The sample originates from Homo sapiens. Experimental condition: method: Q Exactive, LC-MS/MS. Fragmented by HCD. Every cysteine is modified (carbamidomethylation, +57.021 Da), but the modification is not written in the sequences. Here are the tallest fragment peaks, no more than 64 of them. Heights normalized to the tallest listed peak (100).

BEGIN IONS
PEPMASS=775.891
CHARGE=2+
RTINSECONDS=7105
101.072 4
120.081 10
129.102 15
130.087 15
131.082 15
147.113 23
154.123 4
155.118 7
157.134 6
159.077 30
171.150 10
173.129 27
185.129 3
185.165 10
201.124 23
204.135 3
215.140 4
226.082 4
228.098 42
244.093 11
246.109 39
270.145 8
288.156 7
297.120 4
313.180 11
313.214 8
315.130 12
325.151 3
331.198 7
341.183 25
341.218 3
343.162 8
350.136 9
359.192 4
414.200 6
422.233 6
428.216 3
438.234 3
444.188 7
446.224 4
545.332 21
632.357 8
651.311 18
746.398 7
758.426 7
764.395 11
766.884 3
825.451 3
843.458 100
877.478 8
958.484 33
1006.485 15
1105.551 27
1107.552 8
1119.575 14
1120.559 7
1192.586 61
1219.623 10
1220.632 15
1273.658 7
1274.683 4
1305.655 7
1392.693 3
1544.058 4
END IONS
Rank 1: SASISFDPNSPSTLK [very strong, 99%]
Elemental formula: C67H107N17O25
Calculated monoisotopic mass: 1549.7624 Da
Matched intensity: 69%
Protein's organism: Homo sapiens
Residues whose order the peaks leave open: S1-A2, P11-L14
Ion assignments: y1 = 147.113, y5 = 545.332, y6 = 632.357, y7 = 746.398, y8 = 843.458, y8++ = 422.233, y9 = 958.484, y10 = 1105.551, y11 = 1192.586, y13 = 1392.693, b2 = 159.077, b3 = 246.109, b4 = 359.192, b5 = 446.224, y1-H2O = 129.102, y1-NH3 = 130.087, y8-H2O = 825.451, b3-H2O = 228.098, b4-H2O = 341.183, b5-H2O = 428.216, a2 = 131.082, a4 = 331.198, p-H2O++ = 766.884, int(SI-CO) = 173.129, int(SI) = 201.124, int(TL) = 215.140, int(SIS-H2O) = 270.145, int(SIS) = 288.156, int(SFD) = 350.136, immonium F = 120.081